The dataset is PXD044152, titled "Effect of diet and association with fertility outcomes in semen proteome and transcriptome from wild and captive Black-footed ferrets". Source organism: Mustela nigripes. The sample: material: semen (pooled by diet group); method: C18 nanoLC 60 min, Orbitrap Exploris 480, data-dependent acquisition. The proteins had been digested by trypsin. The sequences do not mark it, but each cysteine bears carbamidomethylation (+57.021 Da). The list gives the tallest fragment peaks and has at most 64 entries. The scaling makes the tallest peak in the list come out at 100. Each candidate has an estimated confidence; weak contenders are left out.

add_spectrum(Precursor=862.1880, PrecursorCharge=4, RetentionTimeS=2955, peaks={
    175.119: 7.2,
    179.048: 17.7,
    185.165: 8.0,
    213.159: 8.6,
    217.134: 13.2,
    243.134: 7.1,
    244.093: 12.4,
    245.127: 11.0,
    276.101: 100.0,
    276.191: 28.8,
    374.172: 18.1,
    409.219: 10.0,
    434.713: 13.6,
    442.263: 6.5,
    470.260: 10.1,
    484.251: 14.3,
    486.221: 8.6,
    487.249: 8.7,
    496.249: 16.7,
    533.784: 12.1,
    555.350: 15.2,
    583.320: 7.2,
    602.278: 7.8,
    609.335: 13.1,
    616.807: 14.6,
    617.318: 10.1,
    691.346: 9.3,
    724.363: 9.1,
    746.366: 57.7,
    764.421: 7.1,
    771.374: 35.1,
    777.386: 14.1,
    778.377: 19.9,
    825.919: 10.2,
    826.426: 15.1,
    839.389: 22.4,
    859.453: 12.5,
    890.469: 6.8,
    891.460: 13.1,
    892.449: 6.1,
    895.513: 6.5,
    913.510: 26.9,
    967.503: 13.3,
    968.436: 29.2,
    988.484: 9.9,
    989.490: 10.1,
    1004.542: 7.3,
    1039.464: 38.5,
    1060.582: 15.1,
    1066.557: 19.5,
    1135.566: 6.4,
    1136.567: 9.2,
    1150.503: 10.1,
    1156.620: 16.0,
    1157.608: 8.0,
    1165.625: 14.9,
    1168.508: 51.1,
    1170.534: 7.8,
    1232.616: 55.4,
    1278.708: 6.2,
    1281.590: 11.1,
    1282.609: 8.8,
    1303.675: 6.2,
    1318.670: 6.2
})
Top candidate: SAIRDNNPVVVLENELMYGVPFELPSEAQSK (strong, 90%)
Calculated monoisotopic mass: 3444.7235 Da
Intensity explained: 34%
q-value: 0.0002
Residues whose order the peaks leave open: S1-N7, E13-E15, L16-V20, P25-K31
Interpreted peaks: 374.172 [internal-ELM], 434.713 [b8++], 484.251 [b9++], 486.221 [internal-LENE], 533.784 [b10++], 583.320 [b11++], 616.807 [y11++], 746.366 [y7], 771.374 [b7], 825.919 [b15++], 826.426 [b15++ iso1], 859.453 [y8], 967.503 [b9], 988.484 [y9], 989.490 [y9 iso1], 1066.557 [b10], 1135.566 [y10], 1165.625 [b11], 1232.616 [y11], 1278.708 [b12]
Probably co-isolated: VLTQIGTSIQDFIEAEDDLSSFR (3+, m/z 862.10): 175.119 [y1], 213.159 [b2], 409.219 [y3], 442.263 [b4], 496.249 [y4], 555.350 [b5], 609.335 [y5], 724.363 [y6], 839.389 [y7], 1039.464 [y9], 1156.620 [b11], 1168.508 [y10], 1281.590 [y11]